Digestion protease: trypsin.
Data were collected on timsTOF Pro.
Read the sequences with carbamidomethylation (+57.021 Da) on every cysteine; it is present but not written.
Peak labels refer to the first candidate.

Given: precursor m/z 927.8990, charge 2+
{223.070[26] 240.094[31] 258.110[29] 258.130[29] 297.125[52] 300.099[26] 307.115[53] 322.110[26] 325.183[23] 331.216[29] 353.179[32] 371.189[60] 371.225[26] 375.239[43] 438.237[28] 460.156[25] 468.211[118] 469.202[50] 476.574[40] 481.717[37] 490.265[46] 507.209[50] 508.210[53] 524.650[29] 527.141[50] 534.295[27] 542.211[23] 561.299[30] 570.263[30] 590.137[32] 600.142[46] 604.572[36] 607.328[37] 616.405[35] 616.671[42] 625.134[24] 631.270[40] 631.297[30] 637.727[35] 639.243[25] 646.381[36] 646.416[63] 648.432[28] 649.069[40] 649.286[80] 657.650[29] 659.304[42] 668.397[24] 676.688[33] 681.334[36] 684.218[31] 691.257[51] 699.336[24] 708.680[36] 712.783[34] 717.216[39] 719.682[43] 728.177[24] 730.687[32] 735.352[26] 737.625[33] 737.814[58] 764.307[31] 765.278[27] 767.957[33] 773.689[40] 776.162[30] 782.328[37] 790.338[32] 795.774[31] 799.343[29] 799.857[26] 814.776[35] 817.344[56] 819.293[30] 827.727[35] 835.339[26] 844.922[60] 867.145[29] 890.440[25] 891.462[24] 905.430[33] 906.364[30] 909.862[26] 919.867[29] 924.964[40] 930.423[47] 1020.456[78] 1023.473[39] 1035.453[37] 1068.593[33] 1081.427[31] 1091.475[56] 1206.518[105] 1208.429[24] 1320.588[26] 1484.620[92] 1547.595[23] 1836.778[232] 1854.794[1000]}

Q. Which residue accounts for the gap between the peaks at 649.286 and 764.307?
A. With a residue mass of 115.027, aspartate (D) matches the gap of 115.021.

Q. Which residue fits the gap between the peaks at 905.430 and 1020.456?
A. The step is 115.026; aspartate (D) has residue mass 115.027 and matches it.

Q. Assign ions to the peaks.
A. y3 +TVR 375.239, y4 +D 490.265, y5 +A 561.299, y8 +ENT 905.430, y9 +D 1020.456, y10 +A 1091.475, y11 +D 1206.518, y13 +DY 1484.620, y14(2+) +L 799.343, b2 +EQ 258.110, b3 +L 371.189, b5 +DY 649.286, b6 +D 764.307, b7 +A 835.339, y14-H2O(2+) 790.338, b2-H2O 240.094, b3-H2O 353.179, b4-H2O 468.211, b4-NH3 469.202, b5-H2O 631.270, b7-H2O 817.344, p 1854.794, internal-LDYD 507.209

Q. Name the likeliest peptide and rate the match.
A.
- EQLDYDADENTADTVR (prob. 99%)

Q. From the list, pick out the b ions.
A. b2, b3, b5, b6 and b7.